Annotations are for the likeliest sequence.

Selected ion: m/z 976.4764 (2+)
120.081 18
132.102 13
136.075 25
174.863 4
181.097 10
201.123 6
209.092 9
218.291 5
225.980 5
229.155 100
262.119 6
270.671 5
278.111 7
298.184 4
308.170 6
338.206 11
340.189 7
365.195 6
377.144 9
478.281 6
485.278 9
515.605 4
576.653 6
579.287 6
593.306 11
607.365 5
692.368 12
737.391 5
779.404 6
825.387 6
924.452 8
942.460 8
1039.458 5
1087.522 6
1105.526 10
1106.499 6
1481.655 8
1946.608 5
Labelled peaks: 132.102 y1+ +L | 229.155 y2+ +P | 308.170 b3+ +LGH | 365.195 b4+ +G | 478.281 b5+ +L | 593.306 b6+ +D | 692.368 b7+ +V | 779.404 b8+ +S | 942.460 b9+ +Y | 1105.526 b10+ +Y | 1481.655 b13+ +NFD | 340.189 y3-H2O+ | 924.452 b9-H2O+ | 1087.522 b10-H2O+ | 262.119 int NF | 278.111 int YN | 377.144 int NFD | 120.081 immonium F | 136.075 immonium Y
Proposed peptides:
#1 LGHGLDVSYYNFDIEPL (confident)
Modifications: none
Formula: C91H130N20O28
Theoretical neutral mass: 1950.9363 Da
Explained intensity: 70%
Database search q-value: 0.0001
Order not fixed by the main ion series: L1-H3, N11-D13, I14-E15

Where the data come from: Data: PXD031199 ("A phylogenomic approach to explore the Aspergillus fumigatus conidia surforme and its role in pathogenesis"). Trypsin shaving of the conidial surface of four Aspergillus species (A. fumigatus, A. fischeri, A. oerlinghausenensis, A. lentulus) in resting and swollen (4 h germinated) conidia. The aim is to find surface proteins unique to A. fumigatus. Three biological replicates per species. Conditions of this sample: material: conidial surface peptides (trypsin shaving); medium: potato dextrose agar. Digestion: trypsin. What were the spectra measured on? Q Exactive HF.